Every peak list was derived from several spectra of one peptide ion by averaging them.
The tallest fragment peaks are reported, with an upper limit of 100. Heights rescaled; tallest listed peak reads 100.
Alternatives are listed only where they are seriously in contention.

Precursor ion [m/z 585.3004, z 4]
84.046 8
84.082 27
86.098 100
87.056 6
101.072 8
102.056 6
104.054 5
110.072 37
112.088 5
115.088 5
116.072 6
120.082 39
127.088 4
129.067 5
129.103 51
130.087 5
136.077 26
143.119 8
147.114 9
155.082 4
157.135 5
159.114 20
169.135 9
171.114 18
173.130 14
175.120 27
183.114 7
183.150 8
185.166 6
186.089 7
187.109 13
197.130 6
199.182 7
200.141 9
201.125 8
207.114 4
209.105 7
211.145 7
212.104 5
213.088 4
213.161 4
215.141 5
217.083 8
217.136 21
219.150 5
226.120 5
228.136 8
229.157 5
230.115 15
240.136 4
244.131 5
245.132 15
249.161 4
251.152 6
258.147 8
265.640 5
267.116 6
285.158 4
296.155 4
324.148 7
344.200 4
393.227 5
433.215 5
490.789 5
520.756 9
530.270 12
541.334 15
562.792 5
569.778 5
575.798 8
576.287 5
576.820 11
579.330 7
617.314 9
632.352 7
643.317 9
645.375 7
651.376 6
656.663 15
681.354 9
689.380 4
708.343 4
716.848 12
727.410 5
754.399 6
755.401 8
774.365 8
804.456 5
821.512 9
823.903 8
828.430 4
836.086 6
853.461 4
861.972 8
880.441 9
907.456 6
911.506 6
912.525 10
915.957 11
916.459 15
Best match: SVALHAIVDFFNRHNSPSGNR - secure
Formula: C102H156N34O30; Protein: Lysophospholipase L2 (pldB, P07000); Protein's organism: Escherichia coli; Residues the ladder does not order: S1-V2, N12-N15, S18-N20
Fragment matches:
Imm-L/I	86.098
Imm-N	87.056
Imm-H	110.072
Imm-R-NH3	112.088
Imm-F	120.082
a2	159.114
y1	175.120
b2	187.109
b3-H2O	240.136
b3	258.147
y5²⁺	265.640
int. ALHA	393.227
y4	433.215
y5	530.270
y10²⁺	569.778
b6	579.330
y6	617.314
y11²⁺	643.317
y17³⁺	656.663
y12-NH3²⁺	708.343
y12²⁺	716.848
y13²⁺	774.365
y14²⁺	823.903
y15²⁺	880.441
y16-NH3²⁺	907.456
y16²⁺	915.957
y16²⁺+i	916.459

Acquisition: Biological source: Escherichia coli. Fragmentation technique: HCD.